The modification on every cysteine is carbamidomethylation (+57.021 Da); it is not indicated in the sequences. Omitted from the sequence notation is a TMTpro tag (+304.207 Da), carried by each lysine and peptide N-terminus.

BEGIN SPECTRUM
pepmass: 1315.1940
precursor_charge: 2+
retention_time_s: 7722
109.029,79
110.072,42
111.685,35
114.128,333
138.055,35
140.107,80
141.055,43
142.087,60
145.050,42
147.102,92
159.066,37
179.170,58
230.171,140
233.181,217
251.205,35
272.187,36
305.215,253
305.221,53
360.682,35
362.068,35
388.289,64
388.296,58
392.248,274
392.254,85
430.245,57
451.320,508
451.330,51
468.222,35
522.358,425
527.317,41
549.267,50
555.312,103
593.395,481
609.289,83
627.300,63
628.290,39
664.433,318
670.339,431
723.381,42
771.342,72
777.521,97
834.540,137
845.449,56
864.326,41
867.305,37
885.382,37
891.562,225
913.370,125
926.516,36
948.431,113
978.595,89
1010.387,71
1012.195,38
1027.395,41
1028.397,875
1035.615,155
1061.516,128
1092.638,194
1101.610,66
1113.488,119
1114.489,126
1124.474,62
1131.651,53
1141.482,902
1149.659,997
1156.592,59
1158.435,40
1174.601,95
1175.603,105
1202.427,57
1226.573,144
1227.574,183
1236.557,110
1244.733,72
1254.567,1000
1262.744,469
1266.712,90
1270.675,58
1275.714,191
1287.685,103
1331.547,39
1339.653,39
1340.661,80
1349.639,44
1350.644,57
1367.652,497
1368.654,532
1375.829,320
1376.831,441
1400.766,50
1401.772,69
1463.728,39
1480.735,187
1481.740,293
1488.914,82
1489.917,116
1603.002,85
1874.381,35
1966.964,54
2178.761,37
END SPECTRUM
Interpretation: SYDY(ph)DLIIIGGGSGGLAAAK
Conf.: 0.99
Calculated mass: 2628.3697 Da
Error: +1.4 ppm
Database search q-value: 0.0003
Species: Homo sapiens
Observed mass: 2628.373 Da
Order taken from the database: none
Assignments: 305.215 [whole tag], 392.248 [b1], 451.320 [y1], 522.358 [y2], 527.317 [a2], 555.312 [b2], 593.395 [y3], 664.433 [y4], 670.339 [b3], 777.521 [y5], 834.540 [y6], 891.562 [y7], 913.370 [b4], 978.595 [y8], 1010.387 [b5-H2O], 1028.397 [b5], 1035.615 [y9], 1092.638 [y10], 1113.488 [a6], 1114.489 [a6 isotope], 1131.651 [y11-H2O], 1141.482 [b6], 1149.659 [y11], 1226.573 [a7], 1227.574 [a7 isotope], 1236.557 [b7-H2O], 1244.733 [y12-H2O], 1254.567 [b7], 1262.744 [y12], 1339.653 [a8], 1349.639 [b8-H2O], 1350.644 [b8-H2O isotope], 1367.652 [b8], 1368.654 [b8 isotope], 1375.829 [y13], 1376.831 [y13 isotope], 1480.735 [b9], 1481.740 [b9 isotope], 1488.914 [y14], 1489.917 [y14 isotope]

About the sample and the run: The analysed material came from Homo sapiens. Urea lysis, reduction/alkylation, trypsin digestion, C18 desalting, TMTpro labelling and pooling, anti-phosphotyrosine (4G10, PT-66) immunoprecipitation plus Fe-NTA enrichment; 140-min C18 nanoLC gradient, DDA on Orbitrap Exploris 480. Experimental condition: material: cultured cancer cells; medium: RPMI-1640 with 10% FBS; extract: phosphotyrosine peptide immunoprecipitation then Fe-NTA enrichment. Protein digestion was performed with trypsin. Mass spectrometer: Orbitrap Exploris 480. Fragmentation method: HCD.